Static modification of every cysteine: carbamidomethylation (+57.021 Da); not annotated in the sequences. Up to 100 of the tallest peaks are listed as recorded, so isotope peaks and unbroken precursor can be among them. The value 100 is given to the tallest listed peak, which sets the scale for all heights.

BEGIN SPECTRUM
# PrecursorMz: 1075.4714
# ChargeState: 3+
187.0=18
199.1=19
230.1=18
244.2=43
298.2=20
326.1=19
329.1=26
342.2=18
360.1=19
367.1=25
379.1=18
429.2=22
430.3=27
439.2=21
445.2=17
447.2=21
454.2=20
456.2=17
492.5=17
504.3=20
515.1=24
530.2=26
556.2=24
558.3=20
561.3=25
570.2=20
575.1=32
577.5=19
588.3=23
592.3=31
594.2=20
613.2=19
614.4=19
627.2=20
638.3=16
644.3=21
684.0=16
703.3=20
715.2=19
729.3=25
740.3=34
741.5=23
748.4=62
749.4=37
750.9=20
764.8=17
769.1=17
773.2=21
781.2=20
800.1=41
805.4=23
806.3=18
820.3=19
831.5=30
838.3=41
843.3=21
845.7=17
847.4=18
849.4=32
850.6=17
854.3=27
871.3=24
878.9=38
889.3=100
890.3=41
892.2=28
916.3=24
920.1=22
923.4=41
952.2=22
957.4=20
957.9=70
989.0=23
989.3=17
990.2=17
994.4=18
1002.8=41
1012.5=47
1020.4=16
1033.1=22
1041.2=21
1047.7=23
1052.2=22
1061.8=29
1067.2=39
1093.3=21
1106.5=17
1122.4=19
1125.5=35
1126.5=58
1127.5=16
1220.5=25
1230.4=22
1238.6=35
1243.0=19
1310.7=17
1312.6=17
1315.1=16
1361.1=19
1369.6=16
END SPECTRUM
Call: SASGECPAEPM(ox)DSEDM(ox)LFILYTSGTTGTPK [probable]
Modified residues: oxidation on M11 and oxidation on M16; Calculated monoisotopic mass: 3223.3883 Da; Mass error: +1.3 ppm; Matched intensity: 22%; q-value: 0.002
Assignments: 244.2 [y2]; 748.4 [y8]; 849.4 [y9]; 1012.5 [y10]; 1125.5 [y11]; 1238.6 [y12]; 989.0 [y18++]; 592.3 [b6]; 889.3 [b9]; 644.3 [y7-NH3]; 871.3 [b9-H2O]; 1230.4 [b12-H2O]; 749.4 [y8 13C]; 850.6 [y9 13C]; 890.3 [b9 13C]

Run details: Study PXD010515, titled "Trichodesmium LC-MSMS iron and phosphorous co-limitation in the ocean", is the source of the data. The sample derives from Trichodesmium erythraeum IMS101. Enzymatic digestion was performed using trypsin. MS/MS acquired on Orbitrap Fusion. MS2 resolution: low (0.5 m/z tolerance).